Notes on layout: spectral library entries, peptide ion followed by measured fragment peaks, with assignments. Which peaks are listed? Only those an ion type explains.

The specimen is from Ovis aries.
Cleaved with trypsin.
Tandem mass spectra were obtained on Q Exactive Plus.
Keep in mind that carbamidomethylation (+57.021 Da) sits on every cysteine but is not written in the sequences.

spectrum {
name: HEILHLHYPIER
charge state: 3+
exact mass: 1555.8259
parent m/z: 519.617
110.072:999 (H immonium)
136.076:368 (Y immonium)
175.119:241 (y1)
183.149:48 (int PI-CO)
211.144:35 (int PI)
215.139:87 (int EI-CO)
223.156:66 (int LH-CO)
239.114:60 (a2)
243.134:44 (int EI)
249.099:38 (b2-H2O)
251.150:122 (int LH)
267.109:112 (b2)
273.135:64 (int HY-CO)
301.130:61 (int HY)
315.672:37 (b5^2)
362.181:56 (b3-H2O)
364.234:60 (int ILH)
380.193:105 (b3)
407.713:36 (y6^2)
440.743:31 (b7^2)
493.277:145 (b4)
497.272:52 (y4-NH3)
514.298:436 (y4)
602.343:63 (a5)
630.337:119 (b5)
677.361:277 (y5)
715.426:46 (a6)
743.420:112 (b6)
814.419:206 (y6)
927.509:80 (y7)
}
Reliability: very strong

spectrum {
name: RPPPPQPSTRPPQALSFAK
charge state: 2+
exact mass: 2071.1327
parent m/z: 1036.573
147.112:27 (y1)
195.113:44 (int PP)
237.134:37 (b2-NH3)
254.161:113 (b2)
323.172:22 (int PPQ)
333.203:76 (b3-H2O)
365.219:30 (y3)
452.252:28 (y4)
673.381:30 (b6)
745.895:23 (b14-NH3^2)
812.950:24 (y15^2)
845.952:25 (b16-NH3^2)
857.464:22 (b8)
861.470:132 (y8)
909.997:75 (y17^2)
910.497:93 (y17^2+i)
949.530:41 (y18-H2O^2)
958.527:302 (b9)
963.518:128 (b18^2)
964.019:176 (b18^2+i)
1027.574:400 (prec-H2O^2)
1028.065:999 (prec-NH3^2)
1097.595:89 (b10-NH3)
1114.608:63 (b10)
1399.779:70 (y13)
1624.882:44 (y15)
1690.895:36 (b16-NH3)
1704.918:27 (y16-NH3)
1721.944:163 (y16)
1818.996:148 (y17)
1916.051:166 (y18)
}
Reliability: very strong

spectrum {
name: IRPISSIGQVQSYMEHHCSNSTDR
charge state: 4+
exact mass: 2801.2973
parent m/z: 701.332
228.134:103 (int QV)
253.166:191 (b2-NH3)
267.109:86 (int EH)
270.192:111 (b2)
478.227:80 (y4)
480.331:91 (b4)
488.698:102 (y8^2)
557.228:243 (y9^2)
567.362:96 (b5)
626.397:148 (a6)
636.383:382 (b6-H2O)
654.393:939 (b6)
679.300:242 (y6)
687.268:179 (y11^2)
739.482:355 (a7)
767.477:525 (b7)
768.800:228 (y12^2)
812.317:563 (y13^2)
824.499:485 (b8)
839.330:588 (y7)
867.342:229 (y14-H2O^2)
867.836:652 (y14-NH3^2)
876.345:229 (y14^2)
924.562:278 (a9)
925.878:246 (y15^2)
952.557:999 (b9)
976.389:757 (y8)
1009.909:78 (y17-NH3^2)
1018.422:96 (y17^2)
1023.631:220 (a10)
1051.625:208 (b10)
1113.449:349 (y9)
1242.492:181 (y10)
1373.535:110 (y11)
}
Reliability: very strong

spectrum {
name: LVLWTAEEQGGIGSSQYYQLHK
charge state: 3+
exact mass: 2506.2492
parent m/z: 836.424
173.092:124 (int TA)
185.165:875 (a2)
201.087:85 (int AE)
213.160:923 (b2)
240.098:60 (int EQ-H2O)
241.081:67 (int EE-H2O)
251.150:87 (int LH)
258.108:75 (int EQ)
259.091:73 (int EE)
266.161:138 (y2-H2O)
270.123:46 (int WT-H2O)
272.177:189 (int LW-CO)
284.171:307 (y2)
288.134:60 (int WT)
300.170:225 (int LW)
302.135:86 (int TAE)
326.245:207 (b3)
330.129:58 (int AEE)
369.141:58 (int EEQ-H2O)
383.207:62 (int LWT-H2O)
387.151:61 (int EEQ)
397.255:159 (y3)
401.217:77 (int LWT)
431.178:76 (int TAEE)
507.305:57 (y4-H2O)
508.290:74 (y4-NH3)
512.322:78 (b4)
525.315:163 (y4)
605.797:49 (y10^2)
688.378:297 (y5)
774.878:73 (y14-NH3^2)
851.440:308 (y6)
947.955:47 (y17^2)
962.474:86 (y7-NH3)
979.497:97 (y7)
998.470:73 (y18^2)
1066.529:253 (y8)
1153.563:230 (y9)
1192.575:98 (y10-H2O)
1193.569:124 (y10-NH3)
1210.585:999 (y10)
1323.669:138 (y11)
1380.689:206 (y12)
1420.694:80 (y13-NH3)
1437.712:529 (y13)
1548.746:174 (y14-NH3)
1565.771:92 (y14)
1694.810:105 (y15)
1823.861:56 (y16)
}
Reliability: very strong